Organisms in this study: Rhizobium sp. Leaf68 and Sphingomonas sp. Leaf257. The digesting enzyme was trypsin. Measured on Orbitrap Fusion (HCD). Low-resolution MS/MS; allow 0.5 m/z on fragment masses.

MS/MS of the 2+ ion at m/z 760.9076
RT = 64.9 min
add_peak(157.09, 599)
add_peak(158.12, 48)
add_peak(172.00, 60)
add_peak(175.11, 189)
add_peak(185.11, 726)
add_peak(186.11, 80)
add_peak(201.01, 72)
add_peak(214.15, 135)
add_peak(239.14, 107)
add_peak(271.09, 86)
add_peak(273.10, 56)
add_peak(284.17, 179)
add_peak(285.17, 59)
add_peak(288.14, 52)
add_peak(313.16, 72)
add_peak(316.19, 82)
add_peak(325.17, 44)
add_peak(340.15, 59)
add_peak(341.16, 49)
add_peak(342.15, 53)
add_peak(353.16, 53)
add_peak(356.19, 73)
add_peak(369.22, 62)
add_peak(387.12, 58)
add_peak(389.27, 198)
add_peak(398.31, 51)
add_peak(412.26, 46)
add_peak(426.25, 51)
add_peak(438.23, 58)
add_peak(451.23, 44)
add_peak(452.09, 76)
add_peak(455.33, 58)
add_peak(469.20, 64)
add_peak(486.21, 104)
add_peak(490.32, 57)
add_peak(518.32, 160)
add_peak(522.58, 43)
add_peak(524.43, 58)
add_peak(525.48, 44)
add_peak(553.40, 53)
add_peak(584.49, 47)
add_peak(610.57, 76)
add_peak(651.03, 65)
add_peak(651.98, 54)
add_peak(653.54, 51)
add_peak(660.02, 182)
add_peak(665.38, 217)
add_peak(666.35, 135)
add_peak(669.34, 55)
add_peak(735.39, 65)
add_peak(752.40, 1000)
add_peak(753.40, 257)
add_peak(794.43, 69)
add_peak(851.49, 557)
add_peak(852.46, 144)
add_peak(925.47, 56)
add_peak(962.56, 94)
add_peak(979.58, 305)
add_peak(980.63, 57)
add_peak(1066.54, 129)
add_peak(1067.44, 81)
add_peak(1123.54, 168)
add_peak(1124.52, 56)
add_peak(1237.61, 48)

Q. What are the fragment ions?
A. 175.11 is y_1; 288.14 is y_2; 389.27 is y_3; 518.32 is y_4; 665.38 is y_5; 851.49 is y_7; 426.25 is y_7++; 979.58 is y_8; 490.32 is y_8++; 1066.54 is y_9; 1123.54 is y_10; 1237.61 is y_11; 185.11 is b_2; 284.17 is b_3; 398.31 is b_4; 455.33 is b_5; 271.09 is y_2-NH3; 735.39 is y_6-NH3; 962.56 is y_8-NH3; 660.02 is y_12-H2O++; 438.23 is b_5-NH3; 524.43 is b_6-H2O; 157.09 is a_2 or y_1-H2O; 852.46 is y_7 M+1; 980.63 is y_8 M+1; 1067.44 is y_9 M+1; 1124.52 is y_10 M+1

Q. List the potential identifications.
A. AIVNGSQVSFETLR
Assignment confidence: almost certain

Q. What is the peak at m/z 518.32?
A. m/z 518.32: y_4, the last 4 residues (ETLR), charge 1+.

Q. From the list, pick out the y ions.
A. y1, y2, y3, y4, y5, y7, y8, y9, y10 and y11.